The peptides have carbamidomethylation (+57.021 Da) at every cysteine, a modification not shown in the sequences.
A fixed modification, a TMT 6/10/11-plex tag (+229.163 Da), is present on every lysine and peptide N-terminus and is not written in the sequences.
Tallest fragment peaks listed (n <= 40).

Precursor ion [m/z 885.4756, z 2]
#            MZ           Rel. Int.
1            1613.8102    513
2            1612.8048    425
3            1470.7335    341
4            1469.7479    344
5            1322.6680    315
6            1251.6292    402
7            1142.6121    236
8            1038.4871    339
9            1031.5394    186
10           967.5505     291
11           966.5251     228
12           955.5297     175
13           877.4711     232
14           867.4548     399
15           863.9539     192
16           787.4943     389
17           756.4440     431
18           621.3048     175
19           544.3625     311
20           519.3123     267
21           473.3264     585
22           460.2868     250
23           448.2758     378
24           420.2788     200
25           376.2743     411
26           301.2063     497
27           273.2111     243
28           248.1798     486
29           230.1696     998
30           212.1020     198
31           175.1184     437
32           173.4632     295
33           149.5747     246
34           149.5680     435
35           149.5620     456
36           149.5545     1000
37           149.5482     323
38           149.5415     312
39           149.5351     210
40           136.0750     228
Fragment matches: 175.1184 (y1); 460.2868 (y4); 1031.5394 (y9); 1251.6292 (y11); 1322.6680 (y12); 1469.7479 (y13); 301.2063 (b1); 448.2758 (b2); 519.3123 (b3); 867.4548 (b6); 966.5251 (b7); 273.2111 (a1); 420.2788 (a2); 136.0750 (Imm-Y); 230.1696 (intact tag)
Hits: {"AFAGYQVTNELATR": "90%"}
PTMs: only the fixed ones
Calculated mass: 1768.9311 Da
Mass error: +3.1 ppm
Share of listed intensity explained: 37%
Backbone bonds with an ion: 8 of 13
Organism: Chaetomium thermophilum
Observed mass: 1768.937 Da

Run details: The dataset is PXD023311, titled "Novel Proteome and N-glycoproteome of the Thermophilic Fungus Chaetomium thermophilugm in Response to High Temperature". Species of origin: Thermochaetoides thermophila. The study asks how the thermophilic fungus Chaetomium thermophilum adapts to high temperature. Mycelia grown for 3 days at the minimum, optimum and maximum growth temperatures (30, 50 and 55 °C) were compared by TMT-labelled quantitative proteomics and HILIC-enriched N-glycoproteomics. Protease used: trypsin. Instrument: Q Exactive Plus (fragmentation by HCD).